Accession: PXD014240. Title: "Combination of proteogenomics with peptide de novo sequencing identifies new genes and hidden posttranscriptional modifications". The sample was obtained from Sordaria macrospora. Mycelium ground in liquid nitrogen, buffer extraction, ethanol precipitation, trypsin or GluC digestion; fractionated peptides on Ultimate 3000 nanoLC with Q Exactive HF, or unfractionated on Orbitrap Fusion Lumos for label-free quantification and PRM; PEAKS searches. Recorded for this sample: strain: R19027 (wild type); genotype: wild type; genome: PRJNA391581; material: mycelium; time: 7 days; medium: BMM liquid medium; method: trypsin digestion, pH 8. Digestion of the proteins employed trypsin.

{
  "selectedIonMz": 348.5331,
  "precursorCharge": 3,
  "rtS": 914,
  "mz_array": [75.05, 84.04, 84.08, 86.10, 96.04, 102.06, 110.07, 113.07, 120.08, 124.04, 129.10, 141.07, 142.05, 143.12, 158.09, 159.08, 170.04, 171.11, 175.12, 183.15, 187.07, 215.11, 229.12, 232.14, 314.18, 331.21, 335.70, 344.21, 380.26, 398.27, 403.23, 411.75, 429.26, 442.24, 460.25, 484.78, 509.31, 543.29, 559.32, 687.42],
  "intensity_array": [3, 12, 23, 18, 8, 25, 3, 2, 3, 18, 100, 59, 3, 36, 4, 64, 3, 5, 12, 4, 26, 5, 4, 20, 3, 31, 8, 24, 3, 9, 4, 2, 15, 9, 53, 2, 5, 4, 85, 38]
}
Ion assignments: 84.04: imm(E-H2O); 84.08: imm(K-NH3); 86.10: imm(L/I); 102.06: imm(E); 143.12: int. GI-CO; 158.09: y1-NH3; 159.08: a2; 171.11: int. GI; 175.12: y1; 187.07: b2; 215.11: y2-NH3; 229.12: int. VE; 232.14: y2; 314.18: y3-NH3; 331.21: y3; 335.70: y6-NH3^2; 344.21: y6^2; 398.27: int. GIKV; 429.26: y8^2; 442.24: y4-H2O; 460.25: y4; 484.78: y9-H2O^2; 559.32: y5; 687.42: y6
Call: GEGIKVEVGR
Probability correct: 99%
Modifications: none
Intensity explained: 70%
Cleavages seen: 7 of 9
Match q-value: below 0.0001
Protein: Uncharacterized protein (SMACR_03386, A0A8S8ZVD7)
Residues: 1249-1258
Organism: Sordaria macrospora
Measured neutral mass: 1042.577 Da
Order not shown by the fragments: G1-E2, G3-I4